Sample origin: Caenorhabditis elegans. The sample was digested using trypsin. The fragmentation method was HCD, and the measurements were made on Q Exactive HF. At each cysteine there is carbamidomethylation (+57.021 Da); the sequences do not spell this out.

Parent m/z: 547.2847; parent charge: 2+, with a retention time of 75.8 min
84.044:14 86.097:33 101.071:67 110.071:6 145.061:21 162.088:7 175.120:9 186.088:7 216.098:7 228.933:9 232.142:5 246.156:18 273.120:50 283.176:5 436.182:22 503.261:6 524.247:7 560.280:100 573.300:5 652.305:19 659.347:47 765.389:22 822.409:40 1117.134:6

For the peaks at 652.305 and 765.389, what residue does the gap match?
Subtraction gives 113.084, which matches the residue mass of leucine or isoleucine (L/I) (113.084).

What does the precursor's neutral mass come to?
1092.555 Da, i.e. (m/z − 1.00728) × 2.

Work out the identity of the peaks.
y1 +R 175.120
y2 +G 232.142
y4 +YE 524.247
y5 +Q 652.305
y6 +I 765.389
b3 +GGT 216.098
immonium E-H2O 84.044
immonium L/I 86.097
immonium Q 101.071

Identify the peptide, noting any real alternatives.
#1 GGTLIQYEGR | 0.99

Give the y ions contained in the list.
y1, y2, y4, y5 and y6.

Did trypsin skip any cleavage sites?
Count: 0.

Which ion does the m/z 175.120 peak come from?
Ion: y1. m/z: 175.120. Corresponds to the last residue (R), charge 1+.

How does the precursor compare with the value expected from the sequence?
That is an error of -1.4 ppm, since the calculated m/z is 547.2855.